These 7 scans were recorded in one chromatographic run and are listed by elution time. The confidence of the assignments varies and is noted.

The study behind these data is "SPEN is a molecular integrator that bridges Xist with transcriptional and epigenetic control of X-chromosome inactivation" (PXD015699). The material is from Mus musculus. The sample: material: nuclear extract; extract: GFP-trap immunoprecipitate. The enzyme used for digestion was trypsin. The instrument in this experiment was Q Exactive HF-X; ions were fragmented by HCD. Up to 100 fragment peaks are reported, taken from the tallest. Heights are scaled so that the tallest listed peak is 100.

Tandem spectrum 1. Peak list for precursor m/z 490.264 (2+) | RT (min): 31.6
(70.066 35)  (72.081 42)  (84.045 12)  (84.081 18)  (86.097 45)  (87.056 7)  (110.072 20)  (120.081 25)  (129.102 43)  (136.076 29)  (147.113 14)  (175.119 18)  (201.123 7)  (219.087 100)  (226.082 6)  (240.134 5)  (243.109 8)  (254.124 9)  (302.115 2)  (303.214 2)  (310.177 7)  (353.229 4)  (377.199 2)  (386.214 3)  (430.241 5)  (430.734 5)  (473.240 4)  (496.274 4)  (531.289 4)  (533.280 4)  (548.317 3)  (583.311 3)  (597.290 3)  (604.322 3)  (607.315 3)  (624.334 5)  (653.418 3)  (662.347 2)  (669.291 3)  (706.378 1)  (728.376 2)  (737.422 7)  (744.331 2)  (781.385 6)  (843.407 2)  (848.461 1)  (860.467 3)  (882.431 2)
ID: NQLQSVYK, almost certain, 99%
Fragment ions: L/I immonium (86.097) | y1-H2O (129.102) | V immonium (72.081) | Y immonium (136.076) | K-NH3 immonium (84.081) | y1 (147.113) | Q-NH3 immonium (84.045) | b2 (243.109) | a1 (87.056) | y6 (737.422) | y2 (310.177) | b2-NH3 (226.082) | y5 (624.334) | y4 (496.274) | y5-NH3 (607.315) | y7-NH3 (848.461)

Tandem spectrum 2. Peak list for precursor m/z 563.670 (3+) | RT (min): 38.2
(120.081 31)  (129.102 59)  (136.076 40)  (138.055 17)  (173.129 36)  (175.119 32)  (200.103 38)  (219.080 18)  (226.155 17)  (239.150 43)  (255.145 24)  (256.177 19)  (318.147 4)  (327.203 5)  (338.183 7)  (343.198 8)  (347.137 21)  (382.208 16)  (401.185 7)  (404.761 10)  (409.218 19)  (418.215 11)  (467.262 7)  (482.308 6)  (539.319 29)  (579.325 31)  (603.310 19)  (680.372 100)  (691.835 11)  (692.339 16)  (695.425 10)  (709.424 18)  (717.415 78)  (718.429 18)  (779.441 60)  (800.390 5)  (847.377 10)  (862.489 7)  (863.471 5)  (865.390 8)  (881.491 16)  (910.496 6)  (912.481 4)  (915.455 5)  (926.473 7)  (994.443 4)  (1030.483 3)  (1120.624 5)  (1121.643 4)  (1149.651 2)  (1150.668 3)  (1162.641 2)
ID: VRPVLSRPGSGTPLPR, highly likely, 90%
Fragment ions: y14^2 (717.415) | b2-NH3 (239.150) | y1 (175.119) | b2-NH3^2 (120.081) | y2-NH3 (255.145) | b2 (256.177) | b14^2 (709.424) | y9 (881.491) | b7^2 (404.761) | y4 (482.308) | y9-H2O (863.471)

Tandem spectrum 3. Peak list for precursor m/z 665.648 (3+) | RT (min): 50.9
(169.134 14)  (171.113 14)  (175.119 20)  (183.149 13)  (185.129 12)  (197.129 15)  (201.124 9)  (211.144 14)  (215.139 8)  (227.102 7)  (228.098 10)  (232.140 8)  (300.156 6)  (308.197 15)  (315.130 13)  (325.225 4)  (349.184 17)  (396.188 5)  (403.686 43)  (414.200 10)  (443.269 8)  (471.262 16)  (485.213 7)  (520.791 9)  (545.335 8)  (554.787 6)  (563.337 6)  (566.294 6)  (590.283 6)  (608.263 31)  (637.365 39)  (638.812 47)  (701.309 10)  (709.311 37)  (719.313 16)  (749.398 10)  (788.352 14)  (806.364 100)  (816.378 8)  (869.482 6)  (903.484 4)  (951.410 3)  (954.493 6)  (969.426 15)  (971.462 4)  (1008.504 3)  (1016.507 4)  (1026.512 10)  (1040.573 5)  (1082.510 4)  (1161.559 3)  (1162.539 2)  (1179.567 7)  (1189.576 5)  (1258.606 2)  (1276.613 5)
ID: SSASVTGEPPLYPTGSDSSR, almost certain, 99%
Fragment ions: y8 (806.364) | y12^2 (638.812) | y8^2 (403.686) | y7 (709.311) | y6 (608.263) | y1 (175.119) | y3 (349.184) | b8 (719.313) | internal-PPLY (471.262) | y9 (969.426) | internal-PPL (308.197) | y8-H2O (788.352) | internal-PL (211.144) | internal-PL-CO (183.149) | b4-H2O (315.130) | b11 (1026.512) | b3-H2O (228.098) | b8-H2O (701.309) | b5-H2O (414.200) | internal-VT (201.124) | b9 (816.378) | y11 (1179.567) | y9^2 (485.213) | internal-EP (227.102) | b7 (590.283) | b12 (1189.576) | y12 (1276.613) | y10 (1082.510) | y9-H2O (951.410) | b11-H2O (1008.504) | y11-H2O (1161.559) | y11-NH3 (1162.539) | y12-H2O (1258.606)

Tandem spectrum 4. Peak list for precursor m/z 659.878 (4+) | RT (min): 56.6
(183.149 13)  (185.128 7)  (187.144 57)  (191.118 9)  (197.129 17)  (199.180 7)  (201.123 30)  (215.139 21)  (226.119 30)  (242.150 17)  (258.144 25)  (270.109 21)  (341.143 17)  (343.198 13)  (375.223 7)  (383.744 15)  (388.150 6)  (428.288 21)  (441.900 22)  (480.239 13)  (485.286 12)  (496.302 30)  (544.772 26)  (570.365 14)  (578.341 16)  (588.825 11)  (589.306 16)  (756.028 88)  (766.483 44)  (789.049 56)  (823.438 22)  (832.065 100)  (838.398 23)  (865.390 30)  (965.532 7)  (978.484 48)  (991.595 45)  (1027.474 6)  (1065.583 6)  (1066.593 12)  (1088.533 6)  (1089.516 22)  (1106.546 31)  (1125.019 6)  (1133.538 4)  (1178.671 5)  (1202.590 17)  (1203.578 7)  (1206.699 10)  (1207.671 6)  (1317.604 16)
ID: LARAPADLGKGGVPGDAVPGAPVAAPLAK, about even, 60%; something unlisted, about even, 40%
Fragment ions: y11 (991.595) | y8 (766.483) | internal-PGA (226.119) | y11^2 (496.302) | y2-NH3 (201.123) | y4 (428.288) | internal-PGD (270.109) | internal-VAA (242.150) | internal-PGDA (341.143) | y8^2 (383.744) | y6 (570.365) | b13 (1206.699) | b2 (185.128)

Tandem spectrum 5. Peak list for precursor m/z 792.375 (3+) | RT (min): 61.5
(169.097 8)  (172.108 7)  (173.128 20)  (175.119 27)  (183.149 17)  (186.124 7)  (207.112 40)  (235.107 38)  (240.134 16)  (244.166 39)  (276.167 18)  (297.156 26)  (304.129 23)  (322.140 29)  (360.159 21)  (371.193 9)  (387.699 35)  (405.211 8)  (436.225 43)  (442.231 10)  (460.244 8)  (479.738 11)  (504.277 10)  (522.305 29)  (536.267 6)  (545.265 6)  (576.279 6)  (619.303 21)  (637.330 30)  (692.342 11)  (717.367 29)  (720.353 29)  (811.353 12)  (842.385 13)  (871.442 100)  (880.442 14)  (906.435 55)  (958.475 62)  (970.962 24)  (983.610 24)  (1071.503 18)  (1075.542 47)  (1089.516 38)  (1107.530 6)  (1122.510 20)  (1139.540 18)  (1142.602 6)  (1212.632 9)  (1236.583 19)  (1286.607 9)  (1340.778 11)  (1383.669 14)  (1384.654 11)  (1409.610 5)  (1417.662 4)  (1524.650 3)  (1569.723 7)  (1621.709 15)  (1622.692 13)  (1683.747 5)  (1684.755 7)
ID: YASIEKNGEFFMSPHDFVTR, almost certain, 99%
Fragment ions: y7 (871.442) | y8 (958.475) | y15^2 (906.435) | y7^2 (436.225) | a2 (207.112) | b2 (235.107) | y9 (1089.516) | y6^2 (387.699) | y5 (637.330) | y4 (522.305) | b3 (322.140) | y1 (175.119) | y16^2 (970.962) | b3-H2O (304.129) | b10-NH3 (1122.510) | y10 (1236.583) | y9-H2O (1071.503) | y2 (276.167) | b10 (1139.540) | y14^2 (842.385) | y8^2 (479.738) | b11 (1286.607) | y13 (1569.723) | y14 isotope (1684.755) | y9^2 (545.265) | y14 (1683.747)

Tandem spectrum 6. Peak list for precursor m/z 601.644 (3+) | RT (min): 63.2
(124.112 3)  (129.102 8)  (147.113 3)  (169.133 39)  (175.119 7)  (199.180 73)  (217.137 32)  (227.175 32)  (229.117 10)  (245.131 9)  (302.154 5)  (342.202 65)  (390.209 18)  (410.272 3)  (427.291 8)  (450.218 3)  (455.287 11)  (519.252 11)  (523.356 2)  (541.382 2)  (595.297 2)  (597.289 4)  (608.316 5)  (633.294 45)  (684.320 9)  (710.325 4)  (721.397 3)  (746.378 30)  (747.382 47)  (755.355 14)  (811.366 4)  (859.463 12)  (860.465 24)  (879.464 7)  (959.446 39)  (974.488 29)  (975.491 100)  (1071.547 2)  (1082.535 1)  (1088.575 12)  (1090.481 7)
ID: RFYQDTISALNFTAR, highly likely, 90%
Fragment ions: y1 (175.119) | y8 (879.464) | y5 (608.316) | b6 (811.366) | b5 (710.325) | y6 (721.397) | b3-NH3 (450.218) | b4 (595.297) | b9 (1082.535)
Probably co-isolated: LLDLLNEGSAR [z=2] - b2 (227.175) | b3 (342.202) | y4 (390.209) | b4 (455.287) | y5 (519.252) | y6 (633.294) | y7 (746.378) | y8 (859.463) | y9 (974.488)

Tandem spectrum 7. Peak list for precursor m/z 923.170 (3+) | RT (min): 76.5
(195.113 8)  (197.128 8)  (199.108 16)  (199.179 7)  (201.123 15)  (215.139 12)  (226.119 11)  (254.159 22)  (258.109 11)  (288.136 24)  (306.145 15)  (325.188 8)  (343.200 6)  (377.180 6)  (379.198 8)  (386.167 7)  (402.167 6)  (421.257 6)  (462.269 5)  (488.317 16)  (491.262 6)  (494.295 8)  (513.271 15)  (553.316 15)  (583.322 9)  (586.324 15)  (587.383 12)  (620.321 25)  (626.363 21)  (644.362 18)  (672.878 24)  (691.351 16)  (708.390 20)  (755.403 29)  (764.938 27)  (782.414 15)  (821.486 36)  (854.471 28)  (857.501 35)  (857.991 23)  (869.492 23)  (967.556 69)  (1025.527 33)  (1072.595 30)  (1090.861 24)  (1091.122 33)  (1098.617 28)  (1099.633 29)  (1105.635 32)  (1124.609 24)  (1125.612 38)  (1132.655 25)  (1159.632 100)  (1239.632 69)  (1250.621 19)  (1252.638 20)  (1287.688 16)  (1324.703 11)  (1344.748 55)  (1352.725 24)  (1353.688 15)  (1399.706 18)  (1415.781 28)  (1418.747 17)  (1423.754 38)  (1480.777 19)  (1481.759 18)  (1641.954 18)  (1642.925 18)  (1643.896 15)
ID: AGDRLIEVNGVDLAGKSQEEVVSLLR, almost certain, 99%
Fragment ions: y10 (1159.632) | b12 (1239.632) | y12 (1344.748) | b14 (1423.754) | b10 (1025.527) | y9 (1072.595) | b7 (755.403) | b8 (854.471) | y13 (1415.781) | y14^2 (764.938) | b12^2 (620.321) | b13 (1352.725) | b11 (1124.609) | y12^2 (672.878) | b6 (626.363) | y13^2 (708.390) | b15 (1480.777) | y11^2 (644.362) | y4 (488.317) | internal-SL (201.123) | y15 (1643.896) | b5 (513.271) | y5 (587.383) | internal-QE (258.109) | internal-NGVD (386.167)